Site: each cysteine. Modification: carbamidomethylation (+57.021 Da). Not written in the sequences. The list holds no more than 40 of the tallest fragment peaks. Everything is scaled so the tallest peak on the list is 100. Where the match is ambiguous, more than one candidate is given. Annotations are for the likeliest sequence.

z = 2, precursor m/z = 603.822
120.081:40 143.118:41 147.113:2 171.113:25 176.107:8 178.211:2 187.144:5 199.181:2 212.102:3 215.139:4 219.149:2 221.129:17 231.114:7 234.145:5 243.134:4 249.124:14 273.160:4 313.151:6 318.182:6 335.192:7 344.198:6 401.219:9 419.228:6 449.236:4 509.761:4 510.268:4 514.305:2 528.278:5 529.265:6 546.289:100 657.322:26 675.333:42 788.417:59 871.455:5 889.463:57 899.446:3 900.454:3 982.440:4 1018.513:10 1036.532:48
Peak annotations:
147.113	y1
234.145	y2
335.192	y3
449.236	y4
546.289	y5
675.333	y6
788.417	y7
889.463	y8
1036.532	y9
171.113	b2
318.182	b3
419.228	b4
528.278	y5-18
529.265	y5-17
657.322	y6-18
871.455	y8-18
1018.513	y9-18
509.761	y9-18(2+)
401.219	b4-18
514.305	b5-18
143.118	a2
187.144	internal TI-28
212.102	internal PN
215.139	internal TI
221.129	internal FT-28
231.114	internal FT-18
243.134	internal IE
249.124	internal FT
313.151	internal PNT
120.081	immonium F
Best match: AVFTIEPNTSK
Probability correct: 99%
Chemical formula: C54H87N13O18
Calculated mass: 1205.6292 Da
Share of listed intensity explained: 94%
Protein: PAS domain-containing serine/threonine-protein kinase-like (LOC113496595, A0A7E5VTJ9)

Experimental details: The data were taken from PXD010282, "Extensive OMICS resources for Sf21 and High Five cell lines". The study's record names Spodoptera frugiperda and Trichoplusia ni. Sample conditions: strain: High Five; material: cells; extract: tryptic peptides, high pH reversed-phase prefractionated; method: MaxQuant Andromeda peak list, HCD FTMS. Digestion enzyme: trypsin. These are deconvoluted peaks, so an ion of higher charge, the precursor included, can appear at its 1+ m/z.